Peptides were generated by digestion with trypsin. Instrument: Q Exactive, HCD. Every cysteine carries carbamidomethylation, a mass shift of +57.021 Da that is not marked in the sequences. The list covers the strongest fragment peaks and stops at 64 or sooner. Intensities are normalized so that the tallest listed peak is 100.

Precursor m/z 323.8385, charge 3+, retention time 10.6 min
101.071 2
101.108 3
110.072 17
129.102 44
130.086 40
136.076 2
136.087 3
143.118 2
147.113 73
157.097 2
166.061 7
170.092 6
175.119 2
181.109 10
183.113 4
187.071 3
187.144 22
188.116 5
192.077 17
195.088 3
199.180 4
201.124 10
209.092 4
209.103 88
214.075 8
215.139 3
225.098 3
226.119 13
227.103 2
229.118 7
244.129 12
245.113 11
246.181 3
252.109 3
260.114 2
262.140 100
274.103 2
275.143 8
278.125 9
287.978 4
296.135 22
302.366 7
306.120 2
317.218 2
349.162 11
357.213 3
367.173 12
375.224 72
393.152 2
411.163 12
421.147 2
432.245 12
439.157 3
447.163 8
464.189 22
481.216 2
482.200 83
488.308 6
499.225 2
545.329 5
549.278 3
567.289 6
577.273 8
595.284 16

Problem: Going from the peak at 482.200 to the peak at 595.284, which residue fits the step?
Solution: The separation is 113.084, consistent with leucine or isoleucine (L/I) at residue mass 113.084.

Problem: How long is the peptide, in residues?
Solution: A total of 9 residues.

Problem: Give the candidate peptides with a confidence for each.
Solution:
1) AHSADIIDK 99%

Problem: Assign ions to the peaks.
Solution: Imm-K (101.108); Imm-H (110.072); y1-H2O (129.102); y1-NH3 (130.086); y1 (147.113); a2 (181.109); internal-AD (187.071); y3++ (188.116); internal-DI-CO (201.124); b2 (209.103); internal-HS (225.098); internal-DI (229.118); y2-H2O (244.129); y2-NH3 (245.113); y2 (262.140); internal-SAD (274.103); b3-H2O (278.125); b3 (296.135); b4-H2O (349.162); y3-H2O (357.213); b4 (367.173); y3 (375.224); internal-HSAD (411.163); b5-H2O (464.189); b5 (482.200); y4 (488.308); a6 (567.289); b6-H2O (577.273); b6 (595.284)

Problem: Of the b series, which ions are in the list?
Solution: b2, b3, b4, b5 and b6.

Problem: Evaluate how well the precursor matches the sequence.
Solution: The deviation from the calculated m/z of 323.8382 is +1.0 ppm.

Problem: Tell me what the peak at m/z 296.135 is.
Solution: At m/z 296.135 the ion is b3, which denotes the first 3 residues (AHS), charge 1+.

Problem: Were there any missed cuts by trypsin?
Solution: No.